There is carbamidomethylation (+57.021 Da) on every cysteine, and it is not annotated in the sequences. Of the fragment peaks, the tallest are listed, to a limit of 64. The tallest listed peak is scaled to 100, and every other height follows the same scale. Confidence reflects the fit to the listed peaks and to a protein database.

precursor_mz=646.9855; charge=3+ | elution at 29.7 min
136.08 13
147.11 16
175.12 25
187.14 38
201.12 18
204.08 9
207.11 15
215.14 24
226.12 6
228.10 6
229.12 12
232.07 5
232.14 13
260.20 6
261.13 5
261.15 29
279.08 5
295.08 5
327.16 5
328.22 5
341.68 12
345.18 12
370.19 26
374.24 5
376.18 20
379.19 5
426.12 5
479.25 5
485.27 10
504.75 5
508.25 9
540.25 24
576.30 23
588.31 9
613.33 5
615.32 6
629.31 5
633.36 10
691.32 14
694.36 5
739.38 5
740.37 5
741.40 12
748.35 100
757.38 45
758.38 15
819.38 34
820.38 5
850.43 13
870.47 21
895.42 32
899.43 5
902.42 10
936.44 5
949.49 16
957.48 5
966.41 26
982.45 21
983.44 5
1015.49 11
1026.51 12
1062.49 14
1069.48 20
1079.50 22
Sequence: KQEVQSGLSSFGDSIDNK
Confidence: 0.99
Calculated mass: 1937.9330 Da
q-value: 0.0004
Neutral mass: 1937.935 Da
Stretches of unproven order: K1-V4, S6-G7, S14-I15
Explained peaks:
136.08 13 unassigned
147.11 16 y1
175.12 25 unassigned
187.14 38 unassigned
201.12 18 int. LS
204.08 9 unassigned
207.11 15 unassigned
215.14 24 unassigned
226.12 6 unassigned
228.10 6 unassigned
229.12 12 int. EV
232.07 5 unassigned
232.14 13 unassigned
260.20 6 unassigned
261.13 5 unassigned
261.15 29 y2
279.08 5 unassigned
295.08 5 unassigned
327.16 5 unassigned
328.22 5 unassigned
341.68 12 b6-H2O 2+
345.18 12 int. SGLS
370.19 26 b7-H2O 2+
374.24 5 unassigned
376.18 20 y3
379.19 5 b7 2+
426.12 5 unassigned
479.25 5 b9 2+
485.27 10 b4
504.75 5 unassigned
508.25 9 unassigned
540.25 24 unassigned
576.30 23 y5
588.31 9 unassigned
613.33 5 b5
615.32 6 unassigned
629.31 5 unassigned
633.36 10 unassigned
691.32 14 y6
694.36 5 unassigned
739.38 5 b7-H2O
740.37 5 b7-NH3
741.40 12 unassigned
748.35 100 y7
757.38 45 b7
758.38 15 unassigned
819.38 34 unassigned
820.38 5 unassigned
850.43 13 unassigned
870.47 21 b8
895.42 32 y8
899.43 5 unassigned
902.42 10 unassigned
936.44 5 unassigned
949.49 16 unassigned
957.48 5 unassigned
966.41 26 unassigned
982.45 21 y9
983.44 5 unassigned
1015.49 11 unassigned
1026.51 12 b10-H2O
1062.49 14 unassigned
1069.48 20 y10
1079.50 22 unassigned

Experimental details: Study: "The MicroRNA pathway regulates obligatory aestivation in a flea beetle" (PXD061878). Derived from Psylliodes chrysocephalus. Experimental condition: material: whole body, adult females (pool of 4). The digesting enzyme was trypsin. For these measurements the instrument was Q Exactive and fragmentation was done by HCD.